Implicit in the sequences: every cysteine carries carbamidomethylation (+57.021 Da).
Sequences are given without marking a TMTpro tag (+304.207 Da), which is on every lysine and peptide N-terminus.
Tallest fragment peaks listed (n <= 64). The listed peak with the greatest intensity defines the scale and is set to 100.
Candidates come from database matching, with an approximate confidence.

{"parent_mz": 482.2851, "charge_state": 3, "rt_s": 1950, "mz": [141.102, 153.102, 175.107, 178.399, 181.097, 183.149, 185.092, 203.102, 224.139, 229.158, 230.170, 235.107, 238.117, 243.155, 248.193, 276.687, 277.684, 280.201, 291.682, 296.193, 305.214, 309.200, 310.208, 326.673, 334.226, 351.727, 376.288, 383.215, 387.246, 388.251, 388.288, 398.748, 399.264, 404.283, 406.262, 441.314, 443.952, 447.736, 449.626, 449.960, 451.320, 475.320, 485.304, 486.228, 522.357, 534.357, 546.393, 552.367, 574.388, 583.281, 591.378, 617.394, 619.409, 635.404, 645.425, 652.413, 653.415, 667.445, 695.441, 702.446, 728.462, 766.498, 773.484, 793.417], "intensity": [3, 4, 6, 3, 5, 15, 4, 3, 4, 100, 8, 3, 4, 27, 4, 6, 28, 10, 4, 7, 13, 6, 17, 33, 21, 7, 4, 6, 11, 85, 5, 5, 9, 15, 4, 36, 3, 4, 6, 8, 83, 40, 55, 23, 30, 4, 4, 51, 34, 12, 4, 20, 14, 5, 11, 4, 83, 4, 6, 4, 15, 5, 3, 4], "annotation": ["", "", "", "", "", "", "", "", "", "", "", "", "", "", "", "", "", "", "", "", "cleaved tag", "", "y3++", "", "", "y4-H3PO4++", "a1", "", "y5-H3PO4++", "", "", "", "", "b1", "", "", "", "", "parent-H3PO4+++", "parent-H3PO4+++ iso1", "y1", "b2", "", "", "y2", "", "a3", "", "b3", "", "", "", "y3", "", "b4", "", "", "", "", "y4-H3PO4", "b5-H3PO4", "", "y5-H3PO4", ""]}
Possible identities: {"VAVAT(+79.97)PAK": "very high"}
Elemental formula: C50[13C]14H112N11[15N]4O19P
Calculated monoisotopic mass: 1443.8348 Da
Order not shown by the fragments: none

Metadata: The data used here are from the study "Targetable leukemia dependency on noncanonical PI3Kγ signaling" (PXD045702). The material is from Homo sapiens. Sample details: extract: phosphopeptide enrichment (Fe-NTA). Enzyme used for proteolysis: trypsin. The spectra come from Orbitrap Fusion Lumos, and fragmentation was by HCD.